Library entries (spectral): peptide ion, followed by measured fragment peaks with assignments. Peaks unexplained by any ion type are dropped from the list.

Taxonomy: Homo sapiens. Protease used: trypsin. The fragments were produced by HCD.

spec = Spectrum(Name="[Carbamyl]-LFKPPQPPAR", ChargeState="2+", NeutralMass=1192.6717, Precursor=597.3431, peak_list=[
    (762.427,100.0,"y7"),
    (129.103,79.3,"a1"),
    (276.171,21.9,"a2"),
    (120.081,19.6,"immonium F"),
    (665.374,12.3,"y6"),
    (157.097,10.9,"b1"),
    (440.263,7.7,"y4"),
    (890.521,6.4,"y8"),
    (175.119,4.0,"y1"),
    (304.166,3.9,"b2"),
    (323.172,3.5,"internal PPQ"),
    (226.118,2.6,"internal PQ"),
    (1037.589,1.9,"y9"),
    (423.234,1.8,"y4-NH3"),
    (529.312,1.1,"b4")
])
Estimated confidence: 99%

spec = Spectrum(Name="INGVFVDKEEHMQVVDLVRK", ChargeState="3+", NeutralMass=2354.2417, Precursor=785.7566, peak_list=[
    (515.368,100.0,"y4"),
    (285.156,95.8,"b3"),
    (729.464,63.1,"y6"),
    (828.529,55.0,"y7"),
    (228.135,51.0,"b2"),
    (120.081,49.1,"immonium F"),
    (271.141,48.2,"internal NGV"),
    (630.395,34.3,"y5"),
    (1087.630,33.8,"y9"),
    (956.590,33.0,"y8"),
    (172.072,28.0,"internal NG"),
    (267.146,27.5,"b3-H2O"),
    (129.103,26.7,"y1-H2O"),
    (219.150,23.0,"internal VF-CO"),
    (211.108,19.7,"b2-NH3"),
    (303.215,19.4,"y2"),
    (356.229,19.2,"y6-H2O²⁺"),
    (1224.693,18.7,"y10"),
    (304.166,16.1,"internal GVF"),
    (110.072,14.6,"immonium H"),
    (244.129,12.3,"internal DK"),
    (1354.735,12.3,"y11+i"),
    (1353.733,12.0,"y11"),
    (247.145,11.1,"internal VF"),
    (418.211,11.0,"internal NGVF"),
    (402.283,10.7,"y3"),
    (366.216,10.5,"b4-H2O"),
    (1482.783,10.3,"y12"),
    (362.171,10.1,"internal FVD"),
    (806.440,9.9,"y13²⁺+i"),
    (367.198,9.3,"b4-NH3"),
    (986.517,9.2,"y16²⁺"),
    (938.574,9.2,"y8-H2O"),
    (805.943,8.9,"y13²⁺"),
    (384.223,8.7,"b4"),
    (260.107,8.6,"internal MQ"),
    (268.128,8.2,"b3-NH3"),
    (741.892,7.9,"y12²⁺")
])
Estimated confidence: 99%